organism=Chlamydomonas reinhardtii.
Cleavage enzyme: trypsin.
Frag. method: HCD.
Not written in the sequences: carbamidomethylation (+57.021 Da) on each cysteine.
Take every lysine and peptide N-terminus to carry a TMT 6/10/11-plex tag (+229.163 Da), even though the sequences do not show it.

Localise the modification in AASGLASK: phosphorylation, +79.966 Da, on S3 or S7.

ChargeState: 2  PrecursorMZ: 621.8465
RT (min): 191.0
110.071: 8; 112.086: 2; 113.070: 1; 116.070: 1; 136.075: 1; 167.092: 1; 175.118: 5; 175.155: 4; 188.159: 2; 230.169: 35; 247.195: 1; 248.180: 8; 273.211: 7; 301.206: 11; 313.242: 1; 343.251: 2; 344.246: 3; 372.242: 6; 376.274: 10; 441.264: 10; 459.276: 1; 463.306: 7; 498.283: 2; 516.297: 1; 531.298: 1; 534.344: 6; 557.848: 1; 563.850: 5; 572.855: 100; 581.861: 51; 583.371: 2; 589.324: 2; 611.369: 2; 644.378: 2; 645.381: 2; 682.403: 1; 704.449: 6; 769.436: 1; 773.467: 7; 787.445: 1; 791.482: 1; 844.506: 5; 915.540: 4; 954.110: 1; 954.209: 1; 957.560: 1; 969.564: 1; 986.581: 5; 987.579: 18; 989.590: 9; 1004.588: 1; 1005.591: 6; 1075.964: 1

The site of modification is S3; the peptide is AAS(ph)GLASK. y2 at 463.306, y3 at 534.344 and y5 at 704.449: consistent with S3, not with S7.

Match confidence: 99%
Annotated peaks: 230.17 = intact tag; 273.21 = a1; 301.21 = b1; 344.25 = a2; 372.24 = b2; 376.27 = y1; 441.26 = b3-H3PO4; 463.31 = y2; 498.28 = b4-H3PO4; 534.34 = y3; 572.86 = p-H3PO4++; 611.37 = b5-H3PO4; 682.40 = b6-H3PO4; 704.45 = y5; 769.44 = b7-H3PO4; 773.47 = y6-H3PO4; 844.51 = y7-H3PO4